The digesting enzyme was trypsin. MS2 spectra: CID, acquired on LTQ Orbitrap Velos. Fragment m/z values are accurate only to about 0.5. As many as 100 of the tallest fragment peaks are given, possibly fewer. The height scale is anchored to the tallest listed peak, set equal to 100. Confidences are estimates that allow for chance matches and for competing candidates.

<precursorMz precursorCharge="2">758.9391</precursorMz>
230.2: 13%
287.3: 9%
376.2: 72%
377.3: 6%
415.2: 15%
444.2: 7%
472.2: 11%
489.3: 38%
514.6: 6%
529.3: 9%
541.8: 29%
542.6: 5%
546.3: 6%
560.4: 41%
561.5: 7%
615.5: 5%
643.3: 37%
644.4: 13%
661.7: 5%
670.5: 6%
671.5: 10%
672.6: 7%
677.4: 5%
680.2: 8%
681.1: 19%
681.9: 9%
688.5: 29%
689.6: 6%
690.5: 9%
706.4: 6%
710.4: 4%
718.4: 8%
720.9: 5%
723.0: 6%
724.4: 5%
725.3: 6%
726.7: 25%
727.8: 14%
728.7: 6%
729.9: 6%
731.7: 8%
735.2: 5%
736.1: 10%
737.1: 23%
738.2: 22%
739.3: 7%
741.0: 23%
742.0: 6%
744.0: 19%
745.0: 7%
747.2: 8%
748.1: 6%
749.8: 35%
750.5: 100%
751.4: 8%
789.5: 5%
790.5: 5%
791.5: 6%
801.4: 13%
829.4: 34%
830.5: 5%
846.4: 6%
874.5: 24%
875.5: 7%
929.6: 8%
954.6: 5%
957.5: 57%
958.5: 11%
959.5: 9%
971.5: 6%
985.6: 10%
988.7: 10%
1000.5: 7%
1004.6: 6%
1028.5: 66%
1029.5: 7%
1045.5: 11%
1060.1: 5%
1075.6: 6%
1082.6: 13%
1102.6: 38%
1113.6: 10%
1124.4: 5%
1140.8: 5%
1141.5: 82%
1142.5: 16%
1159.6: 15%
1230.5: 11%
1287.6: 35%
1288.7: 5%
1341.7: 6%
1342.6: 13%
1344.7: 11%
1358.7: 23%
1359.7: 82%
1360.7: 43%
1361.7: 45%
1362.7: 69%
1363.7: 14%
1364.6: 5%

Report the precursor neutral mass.
1515.864 Da, found by subtracting 1.00728 from the m/z and multiplying the difference by 2.

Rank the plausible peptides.
1. [TMT6plex]-GQGGNWQALK[TMT6plex] (99%)

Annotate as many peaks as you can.
287.3: b1
376.2: y1
377.3: y1 isotope
415.2: b2
444.2: a3
472.2: b3
489.3: y2
529.3: b4
560.4: y3
561.5: y3 isotope
643.3: b5
644.4: b5 isotope
670.5: y4-H2O
671.5: y4-NH3
688.5: y4
689.6: y4 isotope
749.8: prec-H2O++
801.4: a6
829.4: b6
830.5: b6 isotope
874.5: y5
875.5: y5 isotope
957.5: b7
958.5: b7 isotope
971.5: y6-NH3
988.7: y6
1000.5: a8
1028.5: b8
1029.5: b8 isotope
1045.5: y7
1102.6: y8
1113.6: a9
1141.5: b9
1142.5: b9 isotope
1230.5: y9

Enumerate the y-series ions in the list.
y1, y2, y3, y4, y5, y6, y7, y8 and y9.

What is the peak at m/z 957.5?
The peak at m/z 957.5 belongs to b7, i.e. the first 7 residues (GQGGNWQ), charge 1+.